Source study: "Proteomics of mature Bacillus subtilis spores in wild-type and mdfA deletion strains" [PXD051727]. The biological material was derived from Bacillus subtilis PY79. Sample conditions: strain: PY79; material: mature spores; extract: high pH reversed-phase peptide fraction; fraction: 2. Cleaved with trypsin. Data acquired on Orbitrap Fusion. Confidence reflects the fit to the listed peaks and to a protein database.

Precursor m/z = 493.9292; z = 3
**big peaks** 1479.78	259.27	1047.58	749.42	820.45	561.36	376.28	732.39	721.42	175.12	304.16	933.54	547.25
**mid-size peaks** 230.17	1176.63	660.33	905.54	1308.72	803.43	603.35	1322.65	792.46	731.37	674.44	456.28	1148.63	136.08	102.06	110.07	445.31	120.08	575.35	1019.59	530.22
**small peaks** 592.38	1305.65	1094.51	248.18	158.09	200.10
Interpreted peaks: Imm-E at 102.06; Imm-F at 120.08; y_1-NH3 at 158.09; y_1 at 175.12; cleaved tag at 230.17; y_2 at 304.16; a_2 at 445.31; b_2-NH3 at 456.28; y_4-NH3 at 530.22; y_4 at 547.25; a_3 at 592.38; b_3-NH3 at 603.35; y_5 at 660.33; a_4 at 721.42; y_6 at 731.37; b_4-NH3 at 732.39; b_4 at 749.42; a_5 at 792.46; b_5-NH3 at 803.43; b_5 at 820.45; a_6 at 905.54; b_6 at 933.54; a_7 at 1019.59; b_7 at 1047.58; y_9 at 1094.51; a_8 at 1148.63; b_8 at 1176.63; prec at 1479.78
Candidate sequences:
1. [TMT6plex]-RSFEALNEER | confident, 99%
Calculated monoisotopic mass: 1478.7680 Da
Precursor mass error: -1.5 ppm
Matched intensity: 73%
Bonds covered: 7 of 9
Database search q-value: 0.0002
Protein: DNA ligase (ligA, O31498)
Position in protein: 176-185
Neutral mass: 1478.766 Da